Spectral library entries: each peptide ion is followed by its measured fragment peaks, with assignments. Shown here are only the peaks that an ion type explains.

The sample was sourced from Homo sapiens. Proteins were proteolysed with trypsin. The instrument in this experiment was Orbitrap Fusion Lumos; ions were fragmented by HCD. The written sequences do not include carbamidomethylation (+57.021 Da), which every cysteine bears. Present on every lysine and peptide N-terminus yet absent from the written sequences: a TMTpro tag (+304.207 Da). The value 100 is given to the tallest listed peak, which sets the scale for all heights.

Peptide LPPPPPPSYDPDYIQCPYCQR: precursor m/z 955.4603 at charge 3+
[136.075,4%] Y immonium
[167.081,3%] int PS-H2O
[167.117,3%] int PP-CO
[175.118,7%] y1+
[185.091,7%] int PS
[195.112,5%] int PP
[213.086,12%] int DP
[233.127,2%] int PY-CO
[261.123,2%] int PY
[282.144,2%] int PPS
[289.095,2%] int QC
[303.176,2%] y2+
[305.213,13%] cleaved tag
[328.114,2%] int DPD
[330.142,2%] int PSY-H2O
[348.154,2%] int PSY
[376.149,12%] int YDP
[390.303,10%] a1+
[418.298,100%] b1+
[421.153,6%] int CPY
[446.180,3%] y3-NH3+
[463.180,7%] int PSYD
[463.206,4%] y3+
[476.248,2%] int PPPPS
[515.350,14%] b2+
[560.233,16%] int PPSYD
[584.406,3%] a3+
[626.269,2%] y4+
[657.285,9%] int PPPSYD
[706.295,6%] y5-NH3+
[723.322,19%] y5+
[777.318,2%] int PDYIQC
[866.325,4%] y6-NH3+
[883.351,14%] y6+
[994.384,4%] y7-NH3+
[1011.409,16%] y7+
[1029.929,3%] y16++
[1124.493,10%] y8+
[1287.557,22%] y9+
[1385.553,3%] y10-NH3+
[1402.580,3%] y10+
[1481.631,2%] y11-H2O+
[1482.613,3%] y11-NH3+
[1499.635,55%] y11+
[1614.665,3%] y12+
[1961.806,4%] y15+
Probability: 99%

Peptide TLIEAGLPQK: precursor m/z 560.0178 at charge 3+
[258.108,11%] int EAG
[305.214,34%] cleaved tag
[330.206,14%] y3-NH3++
[338.719,59%] y3++
[371.191,6%] int IEAG
[406.262,17%] b1+
[451.320,100%] y1+
[519.346,43%] b2+
[562.351,12%] y2-NH3+
[579.378,36%] y2+
[632.429,44%] b3+
[676.430,87%] y3+
[761.472,43%] b4+
[832.508,19%] b5+
[889.530,94%] b6+
[974.617,7%] a7+
[1002.613,11%] b7+
Probability: 99%

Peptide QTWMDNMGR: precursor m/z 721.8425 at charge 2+
[158.092,15%] y1-NH3+
[159.091,8%] W immonium
[175.119,34%] y1+
[215.113,11%] y2-NH3+
[232.140,8%] y2+
[305.214,44%] cleaved tag
[361.117,6%] int MDN
[363.181,9%] y3+
[405.278,7%] a1+
[433.273,40%] b1+
[460.196,17%] y4-NH3+
[477.223,100%] y4+
[534.198,5%] int TWMD
[534.320,15%] b2+
[592.250,8%] y5+
[692.405,7%] a3+
[851.443,5%] b4+
[909.368,11%] y7+
[966.467,18%] b5+
[1010.416,24%] y8+
[1080.507,9%] b6+
Probability: 99%

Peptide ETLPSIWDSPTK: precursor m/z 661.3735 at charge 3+
[157.097,5%] int PS-CO
[159.091,44%] W immonium
[167.081,10%] int PS-H2O
[171.112,3%] int PT-CO
[185.092,9%] int PS
[199.107,3%] int PT
[201.123,2%] int SI
[280.165,3%] int LPS-H2O
[298.175,3%] int LPS
[302.113,8%] int WD
[305.214,17%] cleaved tag
[325.213,17%] y3++
[359.724,4%] y4-H2O++
[368.730,3%] y4++
[389.145,4%] int WDS
[406.262,3%] a1+
[434.256,15%] b1+
[451.319,100%] y1+
[507.309,3%] a2+
[517.293,5%] b2-H2O+
[534.356,5%] y2-H2O+
[535.304,34%] b2+
[552.367,33%] y2+
[599.280,5%] int PSIWD
[620.392,13%] a3+
[630.377,11%] b3-H2O+
[631.408,3%] y3-H2O+
[648.387,89%] b3+
[649.419,49%] y3+
[718.441,2%] y4-H2O+
[736.451,27%] y4+
[745.439,3%] b4+
[804.476,5%] a5+
[814.461,38%] b5-H2O+
[832.471,39%] b5+
[851.477,17%] y5+
[917.559,10%] a6+
[927.545,13%] b6-H2O+
[945.554,21%] b6+
[1019.544,2%] y6-H2O+
[1037.555,5%] y6+
[1246.657,3%] b8+
Probability: 99%

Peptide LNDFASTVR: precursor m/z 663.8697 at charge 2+
[120.081,12%] F immonium
[158.092,5%] y1-NH3+
[175.119,36%] y1+
[257.161,8%] y2-NH3+
[274.187,7%] y2+
[305.215,20%] cleaved tag
[358.209,3%] y3-NH3+
[375.235,5%] y3+
[377.146,5%] int NDF
[390.304,6%] a1+
[418.299,11%] b1+
[445.241,4%] y4-NH3+
[448.183,4%] int NDFA
[462.267,5%] y4+
[532.342,5%] b2+
[533.304,7%] y5+
[647.369,50%] b3+
[654.866,6%] precursor-H2O++
[655.358,4%] precursor-NH3++
[680.372,100%] y6+
[766.442,3%] a4+
[778.373,4%] y7-NH3+
[794.437,16%] b4+
[795.399,8%] y7+
[837.480,2%] a5+
[865.474,14%] b5+
[892.415,6%] y8-NH3+
[909.442,17%] y8+
[934.495,7%] b6-H2O+
[952.506,7%] b6+
[1035.542,9%] b7-H2O+
[1053.552,4%] b7+
Probability: 99%

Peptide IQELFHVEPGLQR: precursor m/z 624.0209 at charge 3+
[120.081,26%] F immonium
[175.119,13%] y1+
[209.139,8%] int HV-CO
[237.134,6%] int HV
[257.139,5%] int FH-CO
[258.108,4%] int QE
[285.134,7%] int FH
[286.151,4%] y2-NH3+
[305.214,8%] cleaved tag
[348.166,6%] int HVE-H2O
[366.177,3%] int HVE
[390.303,4%] a1+
[396.224,4%] int PGLQ
[418.299,24%] b1+
[468.256,17%] y8++
[473.282,5%] y4+
[536.809,26%] b6++
[546.357,18%] b2+
[553.309,12%] y5-NH3+
[570.335,100%] y5+
[586.343,6%] b7++
[647.405,5%] a3+
[650.864,12%] b8++
[675.399,70%] b3+
[681.367,10%] y6-H2O+
[699.377,55%] y6+
[760.489,6%] a4+
[788.483,57%] b4+
[798.445,77%] y7+
[907.556,11%] a5+
[918.475,3%] y8-NH3+
[935.499,25%] y8+
[935.552,63%] b5+
[1082.572,26%] y9+
[1195.656,8%] y10+
[1324.699,8%] y11+
[1452.757,7%] y12+
Probability: 99%